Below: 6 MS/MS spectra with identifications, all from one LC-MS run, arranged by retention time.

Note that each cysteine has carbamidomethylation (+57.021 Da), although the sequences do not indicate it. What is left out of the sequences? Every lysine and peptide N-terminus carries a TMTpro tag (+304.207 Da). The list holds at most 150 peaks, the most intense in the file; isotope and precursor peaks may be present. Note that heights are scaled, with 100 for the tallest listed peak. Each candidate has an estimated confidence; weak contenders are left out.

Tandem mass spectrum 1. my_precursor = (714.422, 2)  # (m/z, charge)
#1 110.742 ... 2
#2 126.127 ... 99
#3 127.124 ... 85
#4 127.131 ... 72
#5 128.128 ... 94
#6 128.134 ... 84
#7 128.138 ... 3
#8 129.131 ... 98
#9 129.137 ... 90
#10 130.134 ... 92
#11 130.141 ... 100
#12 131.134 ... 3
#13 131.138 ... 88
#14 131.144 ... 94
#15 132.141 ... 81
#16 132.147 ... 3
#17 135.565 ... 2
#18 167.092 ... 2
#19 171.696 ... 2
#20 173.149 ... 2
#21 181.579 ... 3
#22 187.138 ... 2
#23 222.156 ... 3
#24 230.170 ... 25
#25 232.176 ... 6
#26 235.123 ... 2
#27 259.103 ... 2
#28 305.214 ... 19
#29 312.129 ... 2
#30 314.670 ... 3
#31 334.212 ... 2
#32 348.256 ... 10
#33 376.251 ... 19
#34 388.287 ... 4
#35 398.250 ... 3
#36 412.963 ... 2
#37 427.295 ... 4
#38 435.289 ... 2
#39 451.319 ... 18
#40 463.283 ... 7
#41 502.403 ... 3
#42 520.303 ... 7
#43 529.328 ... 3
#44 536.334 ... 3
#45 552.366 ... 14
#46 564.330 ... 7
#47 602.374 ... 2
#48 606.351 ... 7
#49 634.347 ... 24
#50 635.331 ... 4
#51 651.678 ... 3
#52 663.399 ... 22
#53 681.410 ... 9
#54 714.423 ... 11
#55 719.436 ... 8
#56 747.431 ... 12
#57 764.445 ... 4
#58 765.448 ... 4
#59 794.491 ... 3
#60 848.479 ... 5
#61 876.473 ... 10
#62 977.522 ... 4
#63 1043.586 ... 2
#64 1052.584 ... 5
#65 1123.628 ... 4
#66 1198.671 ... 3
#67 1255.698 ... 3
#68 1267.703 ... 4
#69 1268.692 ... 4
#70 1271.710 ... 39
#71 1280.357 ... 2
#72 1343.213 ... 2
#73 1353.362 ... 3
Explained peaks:
130.141: reporter
126.127: reporter
129.131: reporter
131.144: reporter
128.128: reporter
130.134: reporter
129.137: reporter
131.138: reporter
127.124: reporter
128.134: reporter
132.141: reporter
127.131: reporter
634.347: b4
663.399: y3-H2O
376.251: b1
305.214: cleaved tag
451.319: y1
552.366: y2
747.431: b5
714.423: precursor^2
876.473: b6
348.256: a1
681.410: y3
719.436: a5
520.303: b3
463.283: b2
606.351: a4
1052.584: y7
848.479: a6
977.522: b7
131.134: reporter
794.491: y4
132.147: reporter
128.138: reporter
435.289: a2
259.103: SGN internal
Sequences that fit:
#1 ASGNLETK: 95%
Bond coverage: 7 of 7
Neutral mass: 1426.829 Da

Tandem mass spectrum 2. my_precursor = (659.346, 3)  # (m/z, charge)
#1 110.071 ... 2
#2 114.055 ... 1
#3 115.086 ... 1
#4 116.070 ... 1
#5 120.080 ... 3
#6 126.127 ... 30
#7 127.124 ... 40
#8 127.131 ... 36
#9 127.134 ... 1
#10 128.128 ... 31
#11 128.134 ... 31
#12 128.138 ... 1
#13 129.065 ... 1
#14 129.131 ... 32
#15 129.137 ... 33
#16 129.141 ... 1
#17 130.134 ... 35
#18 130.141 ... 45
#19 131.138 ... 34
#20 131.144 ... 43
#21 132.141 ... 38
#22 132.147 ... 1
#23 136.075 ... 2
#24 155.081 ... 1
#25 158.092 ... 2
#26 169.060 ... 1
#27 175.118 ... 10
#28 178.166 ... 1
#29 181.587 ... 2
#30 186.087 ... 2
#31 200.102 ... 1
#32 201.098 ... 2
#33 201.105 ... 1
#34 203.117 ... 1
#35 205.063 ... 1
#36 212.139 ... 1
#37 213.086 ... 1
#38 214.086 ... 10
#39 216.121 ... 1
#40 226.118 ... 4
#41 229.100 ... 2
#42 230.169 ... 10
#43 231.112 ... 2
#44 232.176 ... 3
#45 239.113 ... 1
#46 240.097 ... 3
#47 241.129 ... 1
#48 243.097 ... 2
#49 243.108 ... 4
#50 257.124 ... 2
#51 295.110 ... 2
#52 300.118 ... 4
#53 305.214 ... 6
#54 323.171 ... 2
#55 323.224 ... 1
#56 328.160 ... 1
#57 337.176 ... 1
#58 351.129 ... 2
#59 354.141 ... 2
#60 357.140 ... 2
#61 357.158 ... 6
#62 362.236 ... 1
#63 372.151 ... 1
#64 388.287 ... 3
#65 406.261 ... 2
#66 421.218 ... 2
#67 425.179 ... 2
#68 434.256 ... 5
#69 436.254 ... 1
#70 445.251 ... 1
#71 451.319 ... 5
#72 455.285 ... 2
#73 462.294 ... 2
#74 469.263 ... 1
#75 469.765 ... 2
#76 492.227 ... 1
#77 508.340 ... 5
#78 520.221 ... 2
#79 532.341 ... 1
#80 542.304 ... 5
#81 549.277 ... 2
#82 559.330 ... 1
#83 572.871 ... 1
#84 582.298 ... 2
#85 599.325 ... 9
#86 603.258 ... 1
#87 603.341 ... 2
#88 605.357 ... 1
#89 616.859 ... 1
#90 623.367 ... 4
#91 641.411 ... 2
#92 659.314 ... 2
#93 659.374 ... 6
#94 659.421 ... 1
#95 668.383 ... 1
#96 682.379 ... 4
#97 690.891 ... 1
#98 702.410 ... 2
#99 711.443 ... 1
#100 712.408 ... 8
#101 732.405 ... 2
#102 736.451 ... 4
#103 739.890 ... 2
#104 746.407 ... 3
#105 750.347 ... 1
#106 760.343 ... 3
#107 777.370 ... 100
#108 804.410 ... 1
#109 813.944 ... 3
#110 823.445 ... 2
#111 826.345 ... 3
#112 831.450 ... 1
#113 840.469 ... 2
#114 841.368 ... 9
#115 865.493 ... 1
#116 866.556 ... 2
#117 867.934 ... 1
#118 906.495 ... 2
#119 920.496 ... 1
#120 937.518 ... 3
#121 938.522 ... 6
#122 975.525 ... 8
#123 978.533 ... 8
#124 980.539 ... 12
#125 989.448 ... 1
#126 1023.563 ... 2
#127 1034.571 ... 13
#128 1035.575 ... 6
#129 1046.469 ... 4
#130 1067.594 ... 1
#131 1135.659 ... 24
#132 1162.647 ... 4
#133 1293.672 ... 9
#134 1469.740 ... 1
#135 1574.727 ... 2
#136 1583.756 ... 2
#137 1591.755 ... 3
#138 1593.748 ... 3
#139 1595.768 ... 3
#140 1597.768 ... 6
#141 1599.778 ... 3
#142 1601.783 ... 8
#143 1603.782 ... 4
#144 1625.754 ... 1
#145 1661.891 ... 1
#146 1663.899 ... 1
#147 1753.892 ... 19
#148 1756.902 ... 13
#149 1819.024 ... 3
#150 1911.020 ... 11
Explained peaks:
777.370: y6-CH4SO
130.141: reporter
131.144: reporter
127.124: reporter
132.141: reporter
127.131: reporter
130.134: reporter
131.138: reporter
129.137: reporter
129.131: reporter
128.128: reporter
128.134: reporter
126.127: reporter
1135.659: b5
175.118: y1
841.368: y6
305.214: cleaved tag
434.256: b1
1046.469: y9-CH4SO
682.379: b7^2
746.407: b8^2
462.294: b3^2
158.092: y1-NH3
136.075: immonium Y
421.218: y3-CH4SO
866.556: b2
406.261: a1
549.277: y4-CH4SO
989.448: y8-CH4SO
616.859: b6^2
127.134: reporter
559.330: b5-H2O^2
128.138: reporter
132.147: reporter
129.141: reporter
Sequences that fit:
#1 EKGPDPMQYM[Oxidation]R: 85%
#2 EKGPDPM[Oxidation]QYMR: 5%
Same sequence; the site is what is uncertain.
Bond coverage: 8 of 10
Neutral mass: 1975.016 Da

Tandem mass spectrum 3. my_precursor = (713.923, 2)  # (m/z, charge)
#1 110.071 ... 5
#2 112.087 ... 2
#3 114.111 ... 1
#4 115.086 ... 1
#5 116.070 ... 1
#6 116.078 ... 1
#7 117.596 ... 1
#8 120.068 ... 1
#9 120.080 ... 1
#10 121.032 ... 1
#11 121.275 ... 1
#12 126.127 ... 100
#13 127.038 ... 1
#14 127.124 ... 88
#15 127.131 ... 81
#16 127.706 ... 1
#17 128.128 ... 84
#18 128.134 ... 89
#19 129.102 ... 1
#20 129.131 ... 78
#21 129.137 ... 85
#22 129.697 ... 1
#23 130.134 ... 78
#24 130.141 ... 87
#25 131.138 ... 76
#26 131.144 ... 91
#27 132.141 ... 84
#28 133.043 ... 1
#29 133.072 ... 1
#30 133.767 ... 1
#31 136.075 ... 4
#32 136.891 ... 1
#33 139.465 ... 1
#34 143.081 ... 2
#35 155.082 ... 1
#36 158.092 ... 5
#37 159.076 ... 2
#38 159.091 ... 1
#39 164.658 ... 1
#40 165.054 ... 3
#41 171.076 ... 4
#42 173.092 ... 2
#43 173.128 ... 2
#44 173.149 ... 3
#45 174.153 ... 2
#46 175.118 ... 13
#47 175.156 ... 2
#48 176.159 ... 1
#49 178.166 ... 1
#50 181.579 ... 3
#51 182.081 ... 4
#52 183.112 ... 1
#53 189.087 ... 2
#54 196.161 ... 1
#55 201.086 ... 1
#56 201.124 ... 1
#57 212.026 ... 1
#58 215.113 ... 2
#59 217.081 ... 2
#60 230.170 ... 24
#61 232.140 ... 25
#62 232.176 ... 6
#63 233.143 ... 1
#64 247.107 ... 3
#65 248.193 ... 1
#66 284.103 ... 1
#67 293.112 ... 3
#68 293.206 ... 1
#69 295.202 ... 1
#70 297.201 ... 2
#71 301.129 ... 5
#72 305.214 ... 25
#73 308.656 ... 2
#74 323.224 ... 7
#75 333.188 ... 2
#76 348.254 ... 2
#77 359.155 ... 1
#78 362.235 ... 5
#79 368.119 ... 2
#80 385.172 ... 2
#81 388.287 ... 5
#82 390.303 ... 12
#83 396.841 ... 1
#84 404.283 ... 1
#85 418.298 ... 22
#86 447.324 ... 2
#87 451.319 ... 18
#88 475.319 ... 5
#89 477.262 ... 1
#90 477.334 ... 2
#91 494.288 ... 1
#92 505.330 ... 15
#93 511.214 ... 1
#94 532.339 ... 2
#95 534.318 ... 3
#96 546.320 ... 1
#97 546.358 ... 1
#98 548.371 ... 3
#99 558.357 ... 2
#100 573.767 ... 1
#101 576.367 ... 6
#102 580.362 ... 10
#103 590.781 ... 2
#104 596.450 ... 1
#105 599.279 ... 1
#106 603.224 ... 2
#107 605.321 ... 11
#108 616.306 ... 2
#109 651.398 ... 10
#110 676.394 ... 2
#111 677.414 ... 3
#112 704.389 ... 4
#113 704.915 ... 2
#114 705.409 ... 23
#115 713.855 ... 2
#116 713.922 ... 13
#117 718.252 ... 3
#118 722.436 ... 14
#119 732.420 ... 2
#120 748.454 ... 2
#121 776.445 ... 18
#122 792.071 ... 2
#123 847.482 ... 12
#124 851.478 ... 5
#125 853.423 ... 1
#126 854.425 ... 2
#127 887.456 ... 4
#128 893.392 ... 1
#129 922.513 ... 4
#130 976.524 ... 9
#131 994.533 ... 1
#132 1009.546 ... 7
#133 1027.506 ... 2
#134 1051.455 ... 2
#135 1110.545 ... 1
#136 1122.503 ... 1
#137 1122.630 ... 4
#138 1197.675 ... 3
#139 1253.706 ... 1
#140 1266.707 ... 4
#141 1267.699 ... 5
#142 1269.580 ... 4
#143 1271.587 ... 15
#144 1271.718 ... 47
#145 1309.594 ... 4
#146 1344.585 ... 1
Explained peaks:
126.127: reporter
131.144: reporter
128.134: reporter
127.124: reporter
130.141: reporter
129.137: reporter
128.128: reporter
132.141: reporter
127.131: reporter
129.131: reporter
130.134: reporter
131.138: reporter
305.214: cleaved tag
705.409: b4
418.298: b1
451.319: y1
776.445: b5
505.330: b2
722.436: y4
713.922: precursor^2
390.303: a1
847.482: b6
580.362: y2
651.398: y3
976.524: b7
1009.546: y7
576.367: b3
851.478: y5
922.513: y6
548.371: a3
677.414: a4
704.915: precursor-H2O^2
748.454: a5
477.334: a2
558.357: b3-H2O
359.155: SAEA internal
Sequences that fit:
#1 LSAEAAEK: 99%
Bond coverage: 7 of 7
Neutral mass: 1425.831 Da

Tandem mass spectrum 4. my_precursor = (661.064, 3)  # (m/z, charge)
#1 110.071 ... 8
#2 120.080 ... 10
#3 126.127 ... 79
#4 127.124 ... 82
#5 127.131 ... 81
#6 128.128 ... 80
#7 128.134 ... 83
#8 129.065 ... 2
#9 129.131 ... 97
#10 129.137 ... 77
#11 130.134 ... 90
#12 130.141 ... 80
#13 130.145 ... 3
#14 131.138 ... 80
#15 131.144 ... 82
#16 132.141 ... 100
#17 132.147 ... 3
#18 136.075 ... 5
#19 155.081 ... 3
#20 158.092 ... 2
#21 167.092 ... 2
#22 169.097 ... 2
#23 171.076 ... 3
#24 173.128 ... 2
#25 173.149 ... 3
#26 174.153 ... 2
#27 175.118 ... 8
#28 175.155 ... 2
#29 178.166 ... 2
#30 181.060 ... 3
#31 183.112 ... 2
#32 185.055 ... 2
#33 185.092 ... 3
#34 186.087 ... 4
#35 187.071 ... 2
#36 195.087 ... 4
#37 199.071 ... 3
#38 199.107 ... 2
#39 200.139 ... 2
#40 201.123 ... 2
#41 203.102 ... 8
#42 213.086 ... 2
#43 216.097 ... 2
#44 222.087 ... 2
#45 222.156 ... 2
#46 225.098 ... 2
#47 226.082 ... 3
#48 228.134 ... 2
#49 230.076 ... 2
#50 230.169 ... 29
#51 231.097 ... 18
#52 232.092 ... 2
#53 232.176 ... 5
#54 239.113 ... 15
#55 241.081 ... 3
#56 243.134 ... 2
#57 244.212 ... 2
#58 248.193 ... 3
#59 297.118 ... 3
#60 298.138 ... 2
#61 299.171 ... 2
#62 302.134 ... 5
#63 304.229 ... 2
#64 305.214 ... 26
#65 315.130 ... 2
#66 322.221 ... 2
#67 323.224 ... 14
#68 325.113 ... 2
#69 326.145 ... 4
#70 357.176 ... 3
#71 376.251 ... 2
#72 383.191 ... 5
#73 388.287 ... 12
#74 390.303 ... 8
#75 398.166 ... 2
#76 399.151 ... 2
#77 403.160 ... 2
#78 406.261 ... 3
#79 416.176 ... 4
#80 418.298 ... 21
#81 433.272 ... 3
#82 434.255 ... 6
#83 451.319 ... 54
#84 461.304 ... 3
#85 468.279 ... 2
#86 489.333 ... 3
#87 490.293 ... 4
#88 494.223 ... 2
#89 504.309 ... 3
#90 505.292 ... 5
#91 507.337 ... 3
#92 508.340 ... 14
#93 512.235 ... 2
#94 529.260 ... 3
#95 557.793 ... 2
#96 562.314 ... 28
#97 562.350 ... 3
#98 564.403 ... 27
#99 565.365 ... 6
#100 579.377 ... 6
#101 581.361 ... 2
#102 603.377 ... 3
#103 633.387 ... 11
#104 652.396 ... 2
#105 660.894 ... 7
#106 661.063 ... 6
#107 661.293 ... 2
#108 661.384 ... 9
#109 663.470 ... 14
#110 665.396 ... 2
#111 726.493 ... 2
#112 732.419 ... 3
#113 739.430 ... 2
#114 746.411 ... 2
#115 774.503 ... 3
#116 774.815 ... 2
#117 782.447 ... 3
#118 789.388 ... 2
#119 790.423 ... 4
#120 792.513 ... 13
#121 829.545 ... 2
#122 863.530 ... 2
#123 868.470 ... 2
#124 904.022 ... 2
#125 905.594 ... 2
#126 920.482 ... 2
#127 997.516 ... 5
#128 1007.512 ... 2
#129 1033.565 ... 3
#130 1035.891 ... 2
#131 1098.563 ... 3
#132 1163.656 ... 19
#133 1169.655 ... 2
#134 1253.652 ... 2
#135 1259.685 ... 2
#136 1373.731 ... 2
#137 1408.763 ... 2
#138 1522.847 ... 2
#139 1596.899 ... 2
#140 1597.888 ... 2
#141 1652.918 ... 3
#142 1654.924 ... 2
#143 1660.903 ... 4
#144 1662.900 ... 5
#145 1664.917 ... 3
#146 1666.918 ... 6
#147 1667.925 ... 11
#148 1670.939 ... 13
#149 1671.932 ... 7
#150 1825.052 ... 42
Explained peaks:
132.141: reporter
129.131: reporter
130.134: reporter
128.134: reporter
131.144: reporter
127.124: reporter
127.131: reporter
128.128: reporter
130.141: reporter
131.138: reporter
126.127: reporter
129.137: reporter
451.319: y1
305.214: cleaved tag
418.298: b1
120.080: immonium F
390.303: a1
661.063: precursor^3
565.365: b2
997.516: b6
1098.563: b7
132.147: reporter
782.447: y8^2
130.145: reporter
652.396: b3
739.430: b4
868.470: b5
665.396: y6^2
Sequences that fit:
#1 LFSSEETKK: 98%
Bond coverage: 8 of 8
Neutral mass: 1980.170 Da

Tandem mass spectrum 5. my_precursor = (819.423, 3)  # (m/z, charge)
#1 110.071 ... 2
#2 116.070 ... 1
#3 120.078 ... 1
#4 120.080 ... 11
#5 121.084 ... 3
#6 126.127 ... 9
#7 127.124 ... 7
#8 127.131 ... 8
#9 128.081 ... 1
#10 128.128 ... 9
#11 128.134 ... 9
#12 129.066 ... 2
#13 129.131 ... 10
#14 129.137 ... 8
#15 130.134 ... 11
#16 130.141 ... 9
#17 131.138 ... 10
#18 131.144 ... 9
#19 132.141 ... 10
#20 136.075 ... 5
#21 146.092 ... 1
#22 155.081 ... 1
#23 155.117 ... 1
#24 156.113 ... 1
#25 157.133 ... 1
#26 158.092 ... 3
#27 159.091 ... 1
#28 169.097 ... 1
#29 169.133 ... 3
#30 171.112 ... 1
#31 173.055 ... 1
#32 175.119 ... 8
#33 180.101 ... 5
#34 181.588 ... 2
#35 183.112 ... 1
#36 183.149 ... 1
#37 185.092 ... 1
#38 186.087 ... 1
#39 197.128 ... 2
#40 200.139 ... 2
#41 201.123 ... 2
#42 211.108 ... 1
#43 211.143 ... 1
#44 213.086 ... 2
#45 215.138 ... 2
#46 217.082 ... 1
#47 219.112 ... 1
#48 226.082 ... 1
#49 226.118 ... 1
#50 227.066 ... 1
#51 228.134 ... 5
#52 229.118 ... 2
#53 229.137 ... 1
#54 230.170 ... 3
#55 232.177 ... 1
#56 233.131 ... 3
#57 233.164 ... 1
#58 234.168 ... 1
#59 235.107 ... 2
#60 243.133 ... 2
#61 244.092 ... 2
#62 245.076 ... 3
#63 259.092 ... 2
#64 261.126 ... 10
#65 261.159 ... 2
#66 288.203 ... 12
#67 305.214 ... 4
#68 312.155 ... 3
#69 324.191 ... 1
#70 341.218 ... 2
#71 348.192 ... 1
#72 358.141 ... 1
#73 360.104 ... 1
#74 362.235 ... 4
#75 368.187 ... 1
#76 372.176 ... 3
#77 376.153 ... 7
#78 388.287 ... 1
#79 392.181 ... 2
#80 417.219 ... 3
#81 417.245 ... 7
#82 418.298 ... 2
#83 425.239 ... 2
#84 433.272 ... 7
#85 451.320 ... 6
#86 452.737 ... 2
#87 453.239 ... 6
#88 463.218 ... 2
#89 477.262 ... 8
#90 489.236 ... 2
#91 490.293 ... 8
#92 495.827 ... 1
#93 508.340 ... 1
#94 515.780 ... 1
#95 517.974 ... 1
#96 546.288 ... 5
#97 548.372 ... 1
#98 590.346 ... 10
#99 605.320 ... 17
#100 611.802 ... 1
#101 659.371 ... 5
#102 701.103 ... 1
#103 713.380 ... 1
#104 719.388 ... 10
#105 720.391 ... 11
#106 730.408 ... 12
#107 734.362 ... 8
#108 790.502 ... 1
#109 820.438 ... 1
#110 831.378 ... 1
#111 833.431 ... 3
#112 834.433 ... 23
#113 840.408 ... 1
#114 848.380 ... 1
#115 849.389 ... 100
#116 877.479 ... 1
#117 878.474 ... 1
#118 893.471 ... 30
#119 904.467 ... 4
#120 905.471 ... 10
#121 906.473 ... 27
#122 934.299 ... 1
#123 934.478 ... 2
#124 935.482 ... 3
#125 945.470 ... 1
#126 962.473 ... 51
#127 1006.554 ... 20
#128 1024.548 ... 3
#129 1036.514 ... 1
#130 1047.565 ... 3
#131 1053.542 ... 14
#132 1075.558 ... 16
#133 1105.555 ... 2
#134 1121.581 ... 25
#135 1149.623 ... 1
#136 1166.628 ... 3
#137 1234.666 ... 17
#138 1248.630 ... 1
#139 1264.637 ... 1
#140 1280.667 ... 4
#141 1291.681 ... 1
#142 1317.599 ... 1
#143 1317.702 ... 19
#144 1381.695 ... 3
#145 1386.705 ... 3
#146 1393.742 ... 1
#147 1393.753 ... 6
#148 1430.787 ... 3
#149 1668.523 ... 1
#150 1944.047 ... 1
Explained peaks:
849.389: b6
962.473: b7
893.471: y7
1121.581: y9
1006.554: y8
1317.702: y11-CH4SO
605.320: b4
1234.666: y10
1075.558: b8
730.408: y6
288.203: y2
130.134: reporter
129.131: reporter
261.126: IM[Oxidation] internal
132.141: reporter
131.138: reporter
130.141: reporter
128.128: reporter
128.134: reporter
126.127: reporter
131.144: reporter
129.137: reporter
734.362: b5
127.131: reporter
490.293: b3
175.119: y1
127.124: reporter
433.272: b2
376.153: M[Oxidation]LD internal
417.245: y3
659.371: y5
546.288: y4
136.075: immonium Y
305.214: cleaved tag
362.235: b1
245.076: DE internal
1381.695: y11
1430.787: y12-CH4SO
158.092: y1-NH3
372.176: IEE internal
1047.565: a8
233.131: IM[Oxidation]-CO internal
1386.705: b11-CH4SO
463.218: DIYA internal
235.107: YA internal
259.092: EE internal
129.066: AG internal
201.123: DL-CO internal
392.181: DIY internal
934.478: a7
229.118: DL internal
215.138: IE-CO internal
244.092: AGD internal
489.236: DLIM[Oxidation] internal
243.133: IE internal
360.104: DED internal
831.378: b6-H2O
348.192: IYA internal
227.066: DE-H2O internal
217.082: DE-CO internal
173.055: GD internal
713.380: y6-NH3
Sequences that fit:
#1 GAGDEDLIM[Oxidation]LDIYAIEELR: 99%
Bond coverage: 18 of 18
Neutral mass: 2455.247 Da

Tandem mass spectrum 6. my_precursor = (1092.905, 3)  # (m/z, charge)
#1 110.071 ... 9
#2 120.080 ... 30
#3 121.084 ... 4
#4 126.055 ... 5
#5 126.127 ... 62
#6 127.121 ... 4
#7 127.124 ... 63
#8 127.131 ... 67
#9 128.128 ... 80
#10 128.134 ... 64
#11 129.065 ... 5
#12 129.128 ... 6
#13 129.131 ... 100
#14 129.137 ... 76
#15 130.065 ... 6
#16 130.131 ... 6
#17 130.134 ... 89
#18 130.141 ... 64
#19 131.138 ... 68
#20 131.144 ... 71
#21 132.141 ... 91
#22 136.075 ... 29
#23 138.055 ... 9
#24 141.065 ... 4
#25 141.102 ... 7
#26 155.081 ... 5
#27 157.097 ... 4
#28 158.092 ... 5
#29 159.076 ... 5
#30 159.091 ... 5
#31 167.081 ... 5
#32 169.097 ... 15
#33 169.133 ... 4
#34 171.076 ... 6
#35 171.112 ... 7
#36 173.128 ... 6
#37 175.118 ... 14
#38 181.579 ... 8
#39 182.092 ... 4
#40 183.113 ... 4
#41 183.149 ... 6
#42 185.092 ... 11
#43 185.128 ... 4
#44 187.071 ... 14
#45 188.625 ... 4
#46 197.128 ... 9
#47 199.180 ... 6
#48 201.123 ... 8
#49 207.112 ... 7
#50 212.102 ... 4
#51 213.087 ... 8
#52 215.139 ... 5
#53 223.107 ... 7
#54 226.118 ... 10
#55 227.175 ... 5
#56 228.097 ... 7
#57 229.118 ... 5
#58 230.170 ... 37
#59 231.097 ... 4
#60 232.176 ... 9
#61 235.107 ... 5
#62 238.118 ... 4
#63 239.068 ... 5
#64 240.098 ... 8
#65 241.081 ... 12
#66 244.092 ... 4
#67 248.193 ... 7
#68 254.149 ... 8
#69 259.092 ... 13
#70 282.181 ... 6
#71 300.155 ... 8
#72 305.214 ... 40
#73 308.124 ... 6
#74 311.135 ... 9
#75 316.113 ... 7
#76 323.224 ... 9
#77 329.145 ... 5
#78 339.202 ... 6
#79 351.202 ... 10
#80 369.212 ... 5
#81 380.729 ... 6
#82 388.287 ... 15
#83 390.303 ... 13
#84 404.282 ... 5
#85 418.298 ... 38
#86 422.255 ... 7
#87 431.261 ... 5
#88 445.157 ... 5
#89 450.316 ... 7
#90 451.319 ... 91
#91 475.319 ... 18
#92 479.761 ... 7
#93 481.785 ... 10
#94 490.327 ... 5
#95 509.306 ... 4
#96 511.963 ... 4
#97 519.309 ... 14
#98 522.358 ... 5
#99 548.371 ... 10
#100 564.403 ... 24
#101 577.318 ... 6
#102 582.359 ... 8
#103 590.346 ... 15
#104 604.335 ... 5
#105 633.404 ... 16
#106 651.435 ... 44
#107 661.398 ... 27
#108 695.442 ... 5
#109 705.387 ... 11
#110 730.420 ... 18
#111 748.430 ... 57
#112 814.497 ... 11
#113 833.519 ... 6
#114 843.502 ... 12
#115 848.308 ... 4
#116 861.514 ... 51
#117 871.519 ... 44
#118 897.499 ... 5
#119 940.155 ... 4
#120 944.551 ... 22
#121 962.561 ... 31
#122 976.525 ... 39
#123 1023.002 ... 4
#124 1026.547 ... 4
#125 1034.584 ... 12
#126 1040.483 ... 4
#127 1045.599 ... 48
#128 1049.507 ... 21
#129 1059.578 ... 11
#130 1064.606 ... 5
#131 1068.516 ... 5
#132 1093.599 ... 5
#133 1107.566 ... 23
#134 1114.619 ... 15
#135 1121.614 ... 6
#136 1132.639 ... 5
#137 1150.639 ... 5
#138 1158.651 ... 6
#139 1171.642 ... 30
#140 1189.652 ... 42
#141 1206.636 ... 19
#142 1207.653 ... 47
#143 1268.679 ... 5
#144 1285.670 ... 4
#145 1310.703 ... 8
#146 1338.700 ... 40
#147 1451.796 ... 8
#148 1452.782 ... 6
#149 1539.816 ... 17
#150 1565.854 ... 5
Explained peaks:
129.131: reporter
451.319: y1
132.141: reporter
130.134: reporter
128.128: reporter
129.137: reporter
131.144: reporter
131.138: reporter
127.131: reporter
130.141: reporter
128.134: reporter
127.124: reporter
126.127: reporter
748.430: b4
861.514: b5
1045.599: b7-H2O
1207.653: b9
651.435: y3
871.519: y5
1189.652: b9-H2O
1338.700: b10
305.214: cleaved tag
418.298: b1
962.561: b6
120.080: immonium F
136.075: immonium Y
661.398: b3
564.403: y2
944.551: b6-H2O
475.319: b2
730.420: b4-H2O
633.404: a3
187.071: GE internal
259.092: EE internal
390.303: a1
1034.584: y6
843.502: b5-H2O
241.081: EE-H2O internal
814.497: y4
197.128: LT-H2O internal
201.123: SL internal
300.155: LGE internal
1451.796: b11
1310.703: a10
171.112: LG internal
316.113: GEE internal
207.112: FS-CO internal
130.131: reporter
833.519: a5
173.128: SL-CO internal
1121.614: y7
308.124: SYG internal
129.128: reporter
199.180: LL-CO internal
235.107: FS internal
227.175: LL internal
1150.639: b8
159.076: GE-CO internal
159.091: immonium W
1132.639: b8-H2O
215.139: LT internal
445.157: GEEE internal
1268.679: y8
231.097: EE-CO internal
127.121: reporter
121.084: immonium F iso1
183.113: SL-H2O internal
Sequences that fit:
#1 IGWSLTTSGMLLGEEEFSYGYSLK: 99%
Bond coverage: 18 of 23
Neutral mass: 3275.693 Da

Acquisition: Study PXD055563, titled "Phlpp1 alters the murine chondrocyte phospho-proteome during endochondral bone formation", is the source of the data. This one is from Mus musculus. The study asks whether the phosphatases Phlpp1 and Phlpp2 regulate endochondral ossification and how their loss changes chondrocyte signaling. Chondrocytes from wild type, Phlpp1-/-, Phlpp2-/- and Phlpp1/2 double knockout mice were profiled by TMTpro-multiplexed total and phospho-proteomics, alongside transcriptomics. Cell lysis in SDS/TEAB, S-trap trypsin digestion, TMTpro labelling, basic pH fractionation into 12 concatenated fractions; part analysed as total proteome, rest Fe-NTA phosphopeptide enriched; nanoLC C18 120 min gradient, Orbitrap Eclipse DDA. The sample: material: chondrocytes; extract: total protein (unenriched); fraction: 03. Proteins were proteolysed with trypsin.